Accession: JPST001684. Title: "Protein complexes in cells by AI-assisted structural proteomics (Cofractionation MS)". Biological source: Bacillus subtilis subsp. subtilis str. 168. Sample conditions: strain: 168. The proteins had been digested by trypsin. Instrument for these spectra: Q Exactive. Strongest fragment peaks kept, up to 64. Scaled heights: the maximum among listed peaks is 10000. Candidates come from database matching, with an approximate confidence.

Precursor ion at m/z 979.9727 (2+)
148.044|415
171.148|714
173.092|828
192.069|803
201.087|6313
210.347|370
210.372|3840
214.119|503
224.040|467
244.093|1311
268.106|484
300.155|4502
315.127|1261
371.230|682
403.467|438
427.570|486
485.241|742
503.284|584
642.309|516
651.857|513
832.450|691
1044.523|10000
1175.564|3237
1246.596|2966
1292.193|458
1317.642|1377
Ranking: {"GE[+14.0157]VVNEAAMPDLTDDQLK": "weak"}
Precursor neutral mass: 1957.931 Da
Explained peaks: {"y9": 1044.523, "b2": 201.087, "b3": 300.155, "y10": 1175.564, "y11": 1246.596, "y12": 1317.642, "NE internal": 244.093, "a2": 173.092, "y7": 832.450, "y3-NH3": 371.230, "y4": 503.284, "b6": 642.309, "VN internal": 214.119}